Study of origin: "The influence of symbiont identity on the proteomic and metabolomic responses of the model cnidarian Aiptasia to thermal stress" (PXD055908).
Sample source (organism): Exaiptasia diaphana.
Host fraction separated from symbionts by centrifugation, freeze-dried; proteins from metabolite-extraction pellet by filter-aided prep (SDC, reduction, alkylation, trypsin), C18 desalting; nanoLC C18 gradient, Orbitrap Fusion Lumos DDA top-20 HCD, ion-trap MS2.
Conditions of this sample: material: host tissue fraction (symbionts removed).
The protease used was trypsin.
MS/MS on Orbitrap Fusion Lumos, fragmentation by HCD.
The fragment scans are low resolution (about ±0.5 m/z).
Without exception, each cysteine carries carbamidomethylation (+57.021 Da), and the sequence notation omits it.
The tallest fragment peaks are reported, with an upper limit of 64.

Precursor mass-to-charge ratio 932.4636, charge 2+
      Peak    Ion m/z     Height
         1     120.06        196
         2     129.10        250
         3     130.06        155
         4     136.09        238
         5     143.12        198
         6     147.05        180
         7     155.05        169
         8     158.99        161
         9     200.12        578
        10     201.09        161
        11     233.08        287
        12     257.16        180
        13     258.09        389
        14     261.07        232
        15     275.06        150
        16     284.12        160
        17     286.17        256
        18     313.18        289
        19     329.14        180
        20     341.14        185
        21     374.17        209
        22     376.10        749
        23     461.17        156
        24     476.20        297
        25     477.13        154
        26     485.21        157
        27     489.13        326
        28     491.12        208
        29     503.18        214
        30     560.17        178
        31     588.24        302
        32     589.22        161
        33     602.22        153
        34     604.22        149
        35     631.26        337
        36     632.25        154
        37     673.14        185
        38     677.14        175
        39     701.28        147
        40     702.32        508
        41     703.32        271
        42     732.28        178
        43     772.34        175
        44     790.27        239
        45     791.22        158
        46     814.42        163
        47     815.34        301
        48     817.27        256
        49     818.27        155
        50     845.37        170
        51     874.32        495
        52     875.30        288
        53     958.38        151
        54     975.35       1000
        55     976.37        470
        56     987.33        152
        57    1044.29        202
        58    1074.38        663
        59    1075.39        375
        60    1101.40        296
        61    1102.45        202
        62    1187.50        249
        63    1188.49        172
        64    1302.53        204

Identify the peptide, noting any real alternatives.
VSDPYDLVCLAQEVQK [very strong]

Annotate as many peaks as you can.
147.05 y1 +K; 275.06 y2 +Q; 374.17 y3 +V; 503.18 y4 +E; 631.26 y5 +Q; 702.32 y6 +A; 815.34 y7 +L; 975.35 y8 +C; 1074.38 y9 +V; 1187.50 y10 +L; 1302.53 y11 +D; 677.14 b6; 790.27 b7 +L; 485.21 y4-H2O; 958.38 y8-NH3; 772.34 b7-H2O; 158.99 a2; 136.09 imm(Y); 632.25 y5 13C; 703.32 y6 13C; 791.22 b7 13C; 976.37 y8 13C; 1075.39 y9 13C; 1188.49 y10 13C

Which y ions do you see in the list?
y1, y2, y3, y4, y5, y6, y7, y8, y9, y10 and y11.